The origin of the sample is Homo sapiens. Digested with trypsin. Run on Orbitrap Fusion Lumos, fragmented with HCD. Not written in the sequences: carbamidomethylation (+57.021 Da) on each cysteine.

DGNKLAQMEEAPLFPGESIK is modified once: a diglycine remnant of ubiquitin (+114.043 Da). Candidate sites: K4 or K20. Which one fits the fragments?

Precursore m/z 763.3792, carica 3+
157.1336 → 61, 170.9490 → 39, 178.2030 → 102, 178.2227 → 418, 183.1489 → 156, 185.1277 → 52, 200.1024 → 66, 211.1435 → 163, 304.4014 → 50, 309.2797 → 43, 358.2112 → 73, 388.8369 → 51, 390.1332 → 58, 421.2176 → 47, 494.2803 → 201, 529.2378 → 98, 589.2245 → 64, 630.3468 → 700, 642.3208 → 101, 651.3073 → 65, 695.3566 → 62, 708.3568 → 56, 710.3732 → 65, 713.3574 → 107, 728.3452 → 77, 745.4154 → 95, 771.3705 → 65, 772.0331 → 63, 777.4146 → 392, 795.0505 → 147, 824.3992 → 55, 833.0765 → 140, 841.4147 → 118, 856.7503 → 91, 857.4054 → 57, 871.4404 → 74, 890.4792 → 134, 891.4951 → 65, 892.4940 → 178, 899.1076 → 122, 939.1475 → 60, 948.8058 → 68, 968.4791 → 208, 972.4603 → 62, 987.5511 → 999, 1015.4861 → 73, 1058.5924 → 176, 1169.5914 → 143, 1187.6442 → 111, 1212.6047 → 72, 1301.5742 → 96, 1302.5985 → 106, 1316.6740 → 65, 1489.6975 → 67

The modification resides on K4; written in full, DGNK[GG]LAQMEEAPLFPGESIK. Evidence: y6 at 630.3468, y7 at 777.4146 and y9 at 987.5511. Fits K4. Does not fit K20.

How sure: 0.99
Ions assigned: y9 = 987.5511; y6 = 630.3468; y7 = 777.4146; y9^2 = 494.2803; y10 = 1058.5924; int. PL = 211.1435; int. PL-CO = 183.1489; b7 = 841.4147; b6 = 713.3574; b5 = 642.3208; b4 = 529.2378; b11 = 1301.5742; y16-H2O^2 = 871.4404; int. PLF = 358.2112; int. AQ = 200.1024; y12 = 1316.6740; b8 = 972.4603; int. LA-CO = 157.1336; int. MEE = 390.1332; int. LA = 185.1277